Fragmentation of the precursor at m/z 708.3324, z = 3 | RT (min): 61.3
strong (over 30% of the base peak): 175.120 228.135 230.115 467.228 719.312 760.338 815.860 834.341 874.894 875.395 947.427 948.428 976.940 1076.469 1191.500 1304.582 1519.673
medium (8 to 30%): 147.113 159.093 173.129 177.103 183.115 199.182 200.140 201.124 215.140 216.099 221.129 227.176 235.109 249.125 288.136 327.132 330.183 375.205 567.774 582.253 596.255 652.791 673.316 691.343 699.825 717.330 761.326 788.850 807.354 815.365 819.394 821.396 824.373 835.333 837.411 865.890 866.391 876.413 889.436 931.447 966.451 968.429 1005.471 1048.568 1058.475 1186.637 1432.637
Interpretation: [+57.0215]-LGFTQSQIDEIDHDYER - leaning
Neutral mass: 2121.975 Da
Marked peaks: y(9)+ at 1191.50, b(2)+ at 228.14, y(5)+ at 719.31, y(6)+ at 834.34, y(12)++ at 760.34, y(10)+ at 1304.58, y(14)++ 13C at 875.40, y(13)-NH3++ at 815.86, y(8)+ at 1076.47, y(3)+ at 467.23, y(15)++ at 948.43, y(12)+ at 1519.67, y(14)++ at 874.89, y(7)+ at 947.43, y(16)++ at 976.94, internal TQ at 230.12, y(1)+ at 175.12, a(2)+ at 200.14, y(4)+ at 582.25, internal QS at 216.10, y(10)++ at 652.79, y(14)-H2O++ 13C at 866.39, y(16)-NH3++ at 968.43, y(9)++ at 596.26, y(13)-H2O++ at 815.37, y(11)+ at 1432.64, b(3)+ at 375.21, y(13)++ at 824.37, internal FT at 249.13, internal FT-CO at 221.13, b(7)+ at 819.39, y(14)-H2O++ at 865.89, b(6)+ at 691.34

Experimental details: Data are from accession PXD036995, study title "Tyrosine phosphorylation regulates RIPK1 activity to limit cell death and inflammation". organism=Homo sapiens. The study asks how tyrosine phosphorylation of RIPK1 regulates TNF-induced cell death and inflammation. For the proteomics part, Flag-tagged human RIPK1 was overexpressed in HEK293T cells and immunoprecipitated to identify associated proteins, including candidate kinases, by LC-MS/MS of excised gel bands. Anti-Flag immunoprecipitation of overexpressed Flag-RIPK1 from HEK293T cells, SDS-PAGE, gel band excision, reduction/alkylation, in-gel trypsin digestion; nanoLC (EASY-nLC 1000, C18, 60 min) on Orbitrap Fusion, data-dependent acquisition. Recorded for this sample: strain: HEK293T; material: cells; genotype: overexpression of Flag-tagged human RIPK1; treatment: anti-Flag pull-down of Flag-RIPK1; extract: anti-Flag immunoprecipitate, in-gel tryptic digest. The proteins were cleaved with trypsin. Instrument: Orbitrap Fusion, HCD.